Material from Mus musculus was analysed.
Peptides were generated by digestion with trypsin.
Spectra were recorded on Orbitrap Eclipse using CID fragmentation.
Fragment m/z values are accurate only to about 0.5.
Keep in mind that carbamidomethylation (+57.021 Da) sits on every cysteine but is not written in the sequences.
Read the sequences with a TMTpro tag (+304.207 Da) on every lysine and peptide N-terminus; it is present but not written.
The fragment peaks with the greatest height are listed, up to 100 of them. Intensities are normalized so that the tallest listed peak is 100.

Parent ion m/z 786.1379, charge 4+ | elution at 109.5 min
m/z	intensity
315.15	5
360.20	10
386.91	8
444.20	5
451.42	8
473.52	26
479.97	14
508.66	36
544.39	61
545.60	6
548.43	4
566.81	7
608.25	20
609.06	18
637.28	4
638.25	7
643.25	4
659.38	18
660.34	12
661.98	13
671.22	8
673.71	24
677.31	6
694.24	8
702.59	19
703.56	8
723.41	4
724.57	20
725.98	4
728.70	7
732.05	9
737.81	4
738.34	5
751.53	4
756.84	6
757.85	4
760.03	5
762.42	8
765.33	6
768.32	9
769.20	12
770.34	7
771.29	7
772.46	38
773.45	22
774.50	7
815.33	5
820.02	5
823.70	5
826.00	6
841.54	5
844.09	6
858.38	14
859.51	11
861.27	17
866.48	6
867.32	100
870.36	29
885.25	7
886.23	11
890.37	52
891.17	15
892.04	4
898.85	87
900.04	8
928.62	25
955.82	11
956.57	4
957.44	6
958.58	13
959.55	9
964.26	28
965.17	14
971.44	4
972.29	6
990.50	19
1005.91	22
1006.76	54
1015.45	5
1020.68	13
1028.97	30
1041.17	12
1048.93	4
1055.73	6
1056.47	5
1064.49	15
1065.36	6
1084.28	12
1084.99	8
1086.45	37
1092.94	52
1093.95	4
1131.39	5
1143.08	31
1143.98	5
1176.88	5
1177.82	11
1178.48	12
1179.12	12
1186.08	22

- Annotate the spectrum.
  360.20 y3, 473.52 y4 or b2, 544.39 y5, 659.38 b3, 772.46 b4, 773.45 b4 M+1, 858.38 y8, 870.36 y16²⁺, 898.85 y17²⁺, 956.57 b15²⁺, 958.58 b5, 959.55 b5 M+1, 964.26 y18²⁺, 971.44 y9, 1005.91 b16²⁺, 1064.49 y20²⁺, 1086.45 b17²⁺ or b7, 1092.94 y21²⁺, 1178.48 b19²⁺

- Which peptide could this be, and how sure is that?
  PAWLWGAEMGANEHGVCIANEAINAR 0.99